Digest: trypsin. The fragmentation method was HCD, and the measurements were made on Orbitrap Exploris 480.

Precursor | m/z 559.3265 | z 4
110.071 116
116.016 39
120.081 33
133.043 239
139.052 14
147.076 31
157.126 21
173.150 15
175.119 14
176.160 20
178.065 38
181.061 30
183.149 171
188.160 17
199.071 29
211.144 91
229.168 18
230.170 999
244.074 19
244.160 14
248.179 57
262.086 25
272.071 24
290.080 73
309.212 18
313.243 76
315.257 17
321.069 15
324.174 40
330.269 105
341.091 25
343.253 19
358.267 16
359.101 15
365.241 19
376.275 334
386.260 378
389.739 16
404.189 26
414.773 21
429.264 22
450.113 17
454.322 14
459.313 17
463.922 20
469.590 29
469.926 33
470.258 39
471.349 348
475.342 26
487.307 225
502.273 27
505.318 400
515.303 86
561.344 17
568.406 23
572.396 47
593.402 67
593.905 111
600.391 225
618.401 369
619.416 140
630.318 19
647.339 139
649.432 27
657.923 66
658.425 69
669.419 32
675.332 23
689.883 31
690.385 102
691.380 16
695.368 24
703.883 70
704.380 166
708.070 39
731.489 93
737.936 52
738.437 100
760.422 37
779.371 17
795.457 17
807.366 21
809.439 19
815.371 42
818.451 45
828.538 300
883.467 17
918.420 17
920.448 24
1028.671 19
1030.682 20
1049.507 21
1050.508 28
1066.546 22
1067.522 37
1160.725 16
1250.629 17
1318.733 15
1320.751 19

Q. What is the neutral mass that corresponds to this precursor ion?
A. By the relation M = (m/z − 1.00728) × 4, M is 2233.277 Da.

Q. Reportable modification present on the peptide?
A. Yes, a TMT 6/10/11-plex tag on K2, carbamidomethylation on C4, carbamidomethylation on C5, a TMT 6/10/11-plex tag on K7 and a TMT 6/10/11-plex tag on K12.

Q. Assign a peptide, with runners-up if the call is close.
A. LK[TMT6plex]EC[Carbamidomethyl]C[Carbamidomethyl]EK[TMT6plex]PLLEK[TMT6plex] (99%)

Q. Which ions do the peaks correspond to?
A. [(133.043, "imm C(cam)"), (230.170, "cleaved tag"), (244.160, "y2-H2O^2"), (358.267, "y1-H2O"), (376.275, "y1"), (414.773, "y5^2"), (450.113, "EC[Carbamidomethyl]C[Carbamidomethyl] internal"), (454.322, "b2-NH3"), (469.590, "b7^3"), (469.926, "b7^3 isotope"), (470.258, "b7^3 2nd isotope"), (471.349, "b2"), (487.307, "y2-H2O"), (505.318, "y2"), (572.396, "a3"), (593.402, "y6^2"), (600.391, "b3"), (618.401, "y3"), (647.339, "K[TMT6plex]EC[Carbamidomethyl] internal"), (657.923, "y7^2"), (658.425, "y7^2 isotope"), (695.368, "b7-NH3^2"), (703.883, "b7^2"), (731.489, "y4"), (737.936, "y8^2"), (760.422, "b4"), (807.366, "K[TMT6plex]EC[Carbamidomethyl]C[Carbamidomethyl] internal"), (809.439, "y9-NH3^2"), (828.538, "y5"), (920.448, "b5")]